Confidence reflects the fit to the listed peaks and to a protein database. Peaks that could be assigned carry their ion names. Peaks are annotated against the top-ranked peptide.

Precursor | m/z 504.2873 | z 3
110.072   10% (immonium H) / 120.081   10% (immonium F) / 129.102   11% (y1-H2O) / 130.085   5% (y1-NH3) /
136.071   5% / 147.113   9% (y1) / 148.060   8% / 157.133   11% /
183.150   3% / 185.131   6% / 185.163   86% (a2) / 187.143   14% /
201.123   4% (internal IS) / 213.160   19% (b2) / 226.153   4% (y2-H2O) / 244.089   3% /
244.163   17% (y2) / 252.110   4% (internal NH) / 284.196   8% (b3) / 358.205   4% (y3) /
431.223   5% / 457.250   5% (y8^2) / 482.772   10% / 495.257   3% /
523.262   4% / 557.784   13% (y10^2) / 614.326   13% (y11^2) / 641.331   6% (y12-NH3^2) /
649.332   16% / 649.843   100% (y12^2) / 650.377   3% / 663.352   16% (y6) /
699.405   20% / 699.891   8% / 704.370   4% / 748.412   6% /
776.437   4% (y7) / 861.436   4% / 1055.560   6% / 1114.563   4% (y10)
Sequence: LVAISNHISFANPK
Certainty: very high, 99%
Calculated mass: 1509.8304 Da; Mass error: +6.4 ppm; Backbone bonds with an ion: 9 of 13; Measured neutral mass: 1509.840 Da; Order not shown by the fragments: L1-V2, S5-N6, S9-A11

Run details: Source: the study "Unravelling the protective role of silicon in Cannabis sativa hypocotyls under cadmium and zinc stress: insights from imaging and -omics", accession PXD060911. The sample derives from Cannabis sativa. About 50 mg hypocotyl lysed (PreOmics iST), homogenized, sequentially extracted into 3 cell wall protein fractions, Bradford quantified, 50 µg digested (iST); nanoLC (Eksigent NanoLC-425) coupled to TripleTOF 6600+. The sample: material: hypocotyl; treatment: cadmium + silicon. Digestion protease: trypsin. Peptides were fragmented with CID and the spectra were recorded on TripleTOF 6600.